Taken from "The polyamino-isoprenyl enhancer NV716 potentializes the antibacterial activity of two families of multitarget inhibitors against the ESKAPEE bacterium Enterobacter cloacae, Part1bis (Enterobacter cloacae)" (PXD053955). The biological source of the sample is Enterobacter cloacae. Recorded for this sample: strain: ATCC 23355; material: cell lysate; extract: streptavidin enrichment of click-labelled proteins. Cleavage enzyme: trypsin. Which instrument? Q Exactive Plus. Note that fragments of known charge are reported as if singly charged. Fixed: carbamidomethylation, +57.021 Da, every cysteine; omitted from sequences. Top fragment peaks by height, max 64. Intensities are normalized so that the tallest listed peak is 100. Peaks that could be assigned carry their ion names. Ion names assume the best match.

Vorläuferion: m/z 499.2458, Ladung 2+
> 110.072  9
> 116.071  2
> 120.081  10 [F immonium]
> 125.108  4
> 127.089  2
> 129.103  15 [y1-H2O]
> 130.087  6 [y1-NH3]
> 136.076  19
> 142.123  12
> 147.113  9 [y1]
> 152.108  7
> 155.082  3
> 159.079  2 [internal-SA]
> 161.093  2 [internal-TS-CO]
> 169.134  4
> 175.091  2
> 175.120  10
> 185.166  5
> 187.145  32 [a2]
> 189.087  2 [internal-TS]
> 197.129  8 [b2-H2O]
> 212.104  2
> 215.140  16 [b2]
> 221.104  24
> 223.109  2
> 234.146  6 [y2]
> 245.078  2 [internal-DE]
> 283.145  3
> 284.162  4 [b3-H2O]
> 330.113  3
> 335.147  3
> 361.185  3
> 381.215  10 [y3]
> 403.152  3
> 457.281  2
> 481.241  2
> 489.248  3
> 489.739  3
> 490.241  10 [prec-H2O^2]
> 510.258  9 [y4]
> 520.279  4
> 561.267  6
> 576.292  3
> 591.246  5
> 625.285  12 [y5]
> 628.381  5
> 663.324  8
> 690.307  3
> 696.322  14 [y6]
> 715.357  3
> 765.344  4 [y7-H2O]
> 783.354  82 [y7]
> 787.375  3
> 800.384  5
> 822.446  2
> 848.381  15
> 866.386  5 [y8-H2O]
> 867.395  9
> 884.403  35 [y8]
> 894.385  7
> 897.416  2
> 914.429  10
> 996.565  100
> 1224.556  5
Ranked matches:
1) LTSADEFSK, confident, 99%
PTMs: none
Monoisotopic mass: 996.4764 Da
Precursor mass error: +0.7 ppm
Explained intensity: 47%
Cleavages seen: 8 of 8
Measured neutral mass: 996.477 Da